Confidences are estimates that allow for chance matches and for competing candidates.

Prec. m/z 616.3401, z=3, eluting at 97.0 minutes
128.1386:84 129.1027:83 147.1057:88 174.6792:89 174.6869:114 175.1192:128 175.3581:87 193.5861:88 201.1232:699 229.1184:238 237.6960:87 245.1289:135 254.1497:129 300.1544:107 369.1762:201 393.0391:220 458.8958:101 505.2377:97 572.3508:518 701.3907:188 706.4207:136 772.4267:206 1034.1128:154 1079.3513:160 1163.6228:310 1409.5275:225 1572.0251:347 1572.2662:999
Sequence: DIASILAPFFAEGGLVAR
Match confidence: probable, 90%
Mods: none
Formula: C86H135N21O24
Matched intensity: 45%
Precursor neutral mass: 1845.998 Da
Residues the ladder does not order: D1-I2, S4-A7, P8-F10, G13-A17
Explained peaks:
128.1386 84 ?
129.1027 83 ?
147.1057 88 ?
174.6792 89 ?
174.6869 114 ?
175.1192 128 y1
175.3581 87 ?
193.5861 88 ?
201.1232 699 a2
229.1184 238 b2
237.6960 87 ?
245.1289 135 internal PF
254.1497 129 ?
300.1544 107 b3
369.1762 201 b4-H2O
393.0391 220 ?
458.8958 101 ?
505.2377 97 ?
572.3508 518 y6
701.3907 188 y7
706.4207 136 ?
772.4267 206 y8
1034.1128 154 ?
1079.3513 160 ?
1163.6228 310 y11
1409.5275 225 ?
1572.0251 347 ?
1572.2662 999 ?

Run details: Source organism: Schistosoma mansoni. Digestion was done with trypsin.